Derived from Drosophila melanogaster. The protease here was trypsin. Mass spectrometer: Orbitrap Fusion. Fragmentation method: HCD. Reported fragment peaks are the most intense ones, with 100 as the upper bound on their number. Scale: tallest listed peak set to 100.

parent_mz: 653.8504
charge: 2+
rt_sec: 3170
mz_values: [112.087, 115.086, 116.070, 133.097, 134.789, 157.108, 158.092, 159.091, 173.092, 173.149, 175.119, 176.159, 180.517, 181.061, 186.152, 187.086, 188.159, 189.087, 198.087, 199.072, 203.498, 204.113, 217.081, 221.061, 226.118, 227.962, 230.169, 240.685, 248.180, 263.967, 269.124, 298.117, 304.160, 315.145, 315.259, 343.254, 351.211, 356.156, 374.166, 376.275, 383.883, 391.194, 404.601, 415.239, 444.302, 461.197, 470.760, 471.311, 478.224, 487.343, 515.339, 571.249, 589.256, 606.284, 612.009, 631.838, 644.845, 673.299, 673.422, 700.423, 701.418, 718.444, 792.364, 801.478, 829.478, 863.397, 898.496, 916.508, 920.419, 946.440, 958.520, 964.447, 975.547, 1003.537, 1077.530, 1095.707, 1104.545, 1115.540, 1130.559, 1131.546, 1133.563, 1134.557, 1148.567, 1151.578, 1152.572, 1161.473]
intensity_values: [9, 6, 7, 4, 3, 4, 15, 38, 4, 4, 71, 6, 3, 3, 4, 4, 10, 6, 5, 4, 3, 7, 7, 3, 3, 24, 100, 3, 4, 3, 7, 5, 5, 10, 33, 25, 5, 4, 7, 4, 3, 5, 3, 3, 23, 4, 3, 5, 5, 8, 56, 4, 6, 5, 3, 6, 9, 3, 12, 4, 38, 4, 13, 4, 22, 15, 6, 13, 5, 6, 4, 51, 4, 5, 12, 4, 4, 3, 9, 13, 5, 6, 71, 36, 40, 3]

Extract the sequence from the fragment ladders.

From precursor m/z 653.8504 and charge 2+, the neutral mass comes to 1305.686 Da.

y ladder as read from the C-terminus, with water plus a proton (19.018) as the base:
y1 175.119: +156.101 = R
y2 304.160: +129.041 = E
y3 391.194: +87.034 = S
y4 478.224: +87.030 = S
y5 606.284: +128.060 = Q
y6 792.364: +186.080 = W
y7 863.397: +71.033 = A
y8 964.447: +101.050 = T
Subtracting the last y ion from MH+: 342.25 = L/I with the terminal +229.16

The b ladder begins at 1.007 (a proton) and is read from the N-terminus:
b1 343.254: +342.247 = L/I with the terminal +229.16
b2 444.302: +101.048 = T
b3 515.339: +71.037 = A
b4 701.418: +186.079 = W
b5 829.478: +128.060 = Q
b6 916.508: +87.030 = S
b7 1003.537: +87.029 = S
Step from the final b ion to the whole peptide (MH+ - H2O): 285.15 = a gap, perhaps E + R, or V + W

The peptide that matches is (tmt)-ITAWQSSER, with a calculated mass of 1305.688 Da. These steps cannot tell L from I.

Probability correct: 0.99
Annotation:
- imm R-NH3, 112.087
- y1-H2O, 157.108
- y1-NH3, 158.092
- imm W, 159.091
- internal TA, 173.092
- y1, 175.119
- internal SE-CO, 189.087
- internal SE-H2O, 199.072
- internal SE, 217.081
- tag ion, 230.169
- y2, 304.160
- internal WQ, 315.145
- a1, 315.259
- b1, 343.254
- y3-NH3, 374.166
- y3, 391.194
- b2, 444.302
- y4-NH3, 461.197
- y4, 478.224
- a3, 487.343
- b3, 515.339
- y5-NH3, 589.256
- y5, 606.284
- precursor-H2O^2+, 644.845
- a4, 673.422
- b4, 701.418
- y6, 792.364
- a5, 801.478
- b5, 829.478
- y7, 863.397
- b6-H2O, 898.496
- b6, 916.508
- y8-H2O, 946.440
- y8, 964.447
- a7, 975.547
- b7, 1003.537